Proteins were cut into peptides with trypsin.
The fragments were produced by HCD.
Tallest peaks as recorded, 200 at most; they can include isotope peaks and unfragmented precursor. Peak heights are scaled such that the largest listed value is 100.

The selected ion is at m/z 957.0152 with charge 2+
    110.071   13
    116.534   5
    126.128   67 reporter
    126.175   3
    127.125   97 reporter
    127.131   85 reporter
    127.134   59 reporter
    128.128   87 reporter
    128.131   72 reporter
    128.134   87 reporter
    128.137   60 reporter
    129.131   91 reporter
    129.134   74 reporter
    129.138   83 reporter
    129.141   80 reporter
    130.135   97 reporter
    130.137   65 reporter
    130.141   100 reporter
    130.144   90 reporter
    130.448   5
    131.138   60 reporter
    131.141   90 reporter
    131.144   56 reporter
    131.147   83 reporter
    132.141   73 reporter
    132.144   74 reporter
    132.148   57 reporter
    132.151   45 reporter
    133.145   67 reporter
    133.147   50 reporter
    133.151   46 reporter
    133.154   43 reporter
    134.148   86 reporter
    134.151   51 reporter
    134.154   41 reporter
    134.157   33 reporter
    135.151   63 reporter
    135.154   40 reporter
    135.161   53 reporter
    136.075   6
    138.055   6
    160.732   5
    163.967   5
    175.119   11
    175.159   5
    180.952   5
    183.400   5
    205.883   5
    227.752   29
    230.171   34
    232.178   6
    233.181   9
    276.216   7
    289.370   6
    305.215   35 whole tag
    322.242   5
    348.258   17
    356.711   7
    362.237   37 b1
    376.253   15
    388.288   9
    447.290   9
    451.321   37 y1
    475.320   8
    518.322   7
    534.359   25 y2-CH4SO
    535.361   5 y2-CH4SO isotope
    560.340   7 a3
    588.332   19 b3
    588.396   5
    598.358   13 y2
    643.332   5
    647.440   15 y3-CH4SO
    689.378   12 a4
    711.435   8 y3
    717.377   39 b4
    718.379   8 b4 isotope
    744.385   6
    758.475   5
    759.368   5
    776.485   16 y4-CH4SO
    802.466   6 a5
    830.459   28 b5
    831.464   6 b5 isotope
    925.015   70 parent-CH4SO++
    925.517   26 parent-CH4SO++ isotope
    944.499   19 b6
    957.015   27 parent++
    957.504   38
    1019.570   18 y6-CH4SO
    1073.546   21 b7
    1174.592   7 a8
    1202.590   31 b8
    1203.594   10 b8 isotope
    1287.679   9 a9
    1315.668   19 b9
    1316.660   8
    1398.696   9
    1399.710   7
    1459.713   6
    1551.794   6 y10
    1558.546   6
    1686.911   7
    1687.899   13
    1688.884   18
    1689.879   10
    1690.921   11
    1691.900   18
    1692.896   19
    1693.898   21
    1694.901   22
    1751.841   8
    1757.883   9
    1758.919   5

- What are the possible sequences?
  #1 [+304.2071]-GPEEINEELM[+15.9949]K[+304.2071] (0.99)

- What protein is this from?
  Cytosolic phospholipase A2 (PLA2G4A, P47712), residues 247 to 257.

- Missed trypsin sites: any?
  It has none.